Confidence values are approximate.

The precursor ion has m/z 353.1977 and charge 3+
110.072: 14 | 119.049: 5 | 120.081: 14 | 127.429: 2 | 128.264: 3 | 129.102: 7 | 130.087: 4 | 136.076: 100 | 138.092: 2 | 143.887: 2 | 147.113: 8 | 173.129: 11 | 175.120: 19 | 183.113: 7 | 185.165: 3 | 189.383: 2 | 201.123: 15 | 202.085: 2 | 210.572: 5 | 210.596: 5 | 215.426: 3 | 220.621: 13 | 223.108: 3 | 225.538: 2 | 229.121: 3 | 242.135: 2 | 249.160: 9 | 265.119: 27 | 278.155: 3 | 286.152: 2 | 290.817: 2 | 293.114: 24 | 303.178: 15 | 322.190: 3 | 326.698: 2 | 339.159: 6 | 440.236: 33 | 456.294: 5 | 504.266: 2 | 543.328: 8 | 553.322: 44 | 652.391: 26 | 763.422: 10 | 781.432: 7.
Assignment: LYEVLHQR
P(correct): 99%
Theoretical neutral mass: 1056.5716 Da | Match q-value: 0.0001 | Protein match: DNA polymerase III subunit delta' (holB, P37540) | Location: 220-227 | Protein's organism: Bacillus subtilis | Order taken from the database: L1-Y2
Assignments:
136.076 → Y immonium
553.322 → y4
440.236 → y3
265.119 → internal YE-CO
652.391 → y5
293.114 → internal YE
175.120 → y1
201.123 → internal EV-CO
303.178 → y2
110.072 → H immonium
220.621 → y3(2+)
763.422 → y6-H2O
249.160 → a2
781.432 → y6
229.121 → internal EV
286.152 → y2-NH3
326.698 → y5(2+)

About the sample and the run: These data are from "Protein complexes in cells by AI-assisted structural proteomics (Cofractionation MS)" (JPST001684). organism=Bacillus subtilis subsp. subtilis str. 168. The sample: strain: 168. The proteins were cleaved with trypsin. The data come from Q Exactive.